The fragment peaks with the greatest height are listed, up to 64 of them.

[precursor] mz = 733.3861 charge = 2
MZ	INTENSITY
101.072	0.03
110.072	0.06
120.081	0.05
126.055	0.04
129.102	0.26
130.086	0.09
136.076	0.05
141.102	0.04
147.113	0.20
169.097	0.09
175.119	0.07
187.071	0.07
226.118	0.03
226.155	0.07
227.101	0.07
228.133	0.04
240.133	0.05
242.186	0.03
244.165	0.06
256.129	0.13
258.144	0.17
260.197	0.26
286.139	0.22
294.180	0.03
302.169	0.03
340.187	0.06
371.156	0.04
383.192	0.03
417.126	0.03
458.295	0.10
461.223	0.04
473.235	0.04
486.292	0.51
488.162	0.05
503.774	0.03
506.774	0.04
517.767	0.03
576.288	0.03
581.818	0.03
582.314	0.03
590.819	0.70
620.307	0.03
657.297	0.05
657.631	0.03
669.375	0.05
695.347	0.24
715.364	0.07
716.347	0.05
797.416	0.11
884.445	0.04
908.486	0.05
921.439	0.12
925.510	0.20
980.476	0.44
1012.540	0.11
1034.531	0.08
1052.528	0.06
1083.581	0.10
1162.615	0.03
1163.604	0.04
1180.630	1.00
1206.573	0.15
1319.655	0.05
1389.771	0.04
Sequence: (fo)-SAVPASPARDPELK 85%; other 15%
Share of listed intensity explained: 73%
Cleavages seen: 8 of 13
From protein: Distal membrane-arm assembly complex protein 1 (Dmac1, Q9CQ00)
Location: 31-44
Species: Mus musculus
Residues the ladder does not order: S1-A2, P7-D10, P11-E12
Annotation:
129.102 y1-18
130.086 y1-17
141.102 internal-PA-28
147.113 y1
169.097 internal-PA
187.071 b2
227.101 internal-PE
242.186 y2-18
256.129 internal-PAS
258.144 a3
260.197 y2
286.139 b3
340.187 internal-PEL
383.192 b4
486.292 y4
506.774 y9^2
581.818 y11-18^2
582.314 y11-18^2 M+1
590.819 y11^2
620.307 b7-18
908.486 y8-17
925.510 y8
980.476 b10
1012.540 y9
1083.581 y10
1162.615 y11-18
1163.604 y11-17
1180.630 y11
1206.573 b12
1319.655 b13

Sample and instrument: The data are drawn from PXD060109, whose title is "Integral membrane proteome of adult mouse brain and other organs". The biological source of the sample is Mus musculus. Protease for the digest: trypsin.